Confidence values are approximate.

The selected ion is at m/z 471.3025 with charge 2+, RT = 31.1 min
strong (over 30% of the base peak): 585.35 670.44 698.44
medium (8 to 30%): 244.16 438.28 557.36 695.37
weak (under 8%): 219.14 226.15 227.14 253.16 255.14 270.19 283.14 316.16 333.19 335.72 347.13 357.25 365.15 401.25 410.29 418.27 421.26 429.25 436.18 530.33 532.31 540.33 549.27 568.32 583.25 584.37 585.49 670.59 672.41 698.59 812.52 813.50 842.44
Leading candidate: LRPAFIPK
Probability: 98%
Precursor error: +4.9 ppm | Bond coverage: 4 of 7 | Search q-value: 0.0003 | Taxon: Candidatus Lokiarchaeum | Measured neutral mass: 940.590 Da | Residues the ladder does not order: L1-R2, P3-A4, P7-K8
Ion assignments:
m/z 244.16: y2
m/z 357.25: y3
m/z 672.41: y6
m/z 270.19: b2
m/z 438.28: b4
m/z 585.35: b5
m/z 698.44: b6
m/z 226.15: y2-H2O
m/z 227.14: y2-NH3
m/z 253.16: b2-NH3
m/z 421.26: b4-NH3
m/z 568.32: b5-NH3
m/z 410.29: a4
m/z 557.36: a5
m/z 670.44: a6
m/z 316.16: internal-PAF
m/z 429.25: internal-PAFI

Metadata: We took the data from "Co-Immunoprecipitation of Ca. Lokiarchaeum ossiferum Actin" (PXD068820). Derived from Candidatus Lokiarchaeum ossiferum. Conditions of this sample: material: formaldehyde-crosslinked cell lysate; treatment: IgG beads (control); extract: immunoprecipitation, on-bead digest. Digestion protease: trypsin. Mass spectrometer: timsTOF HT.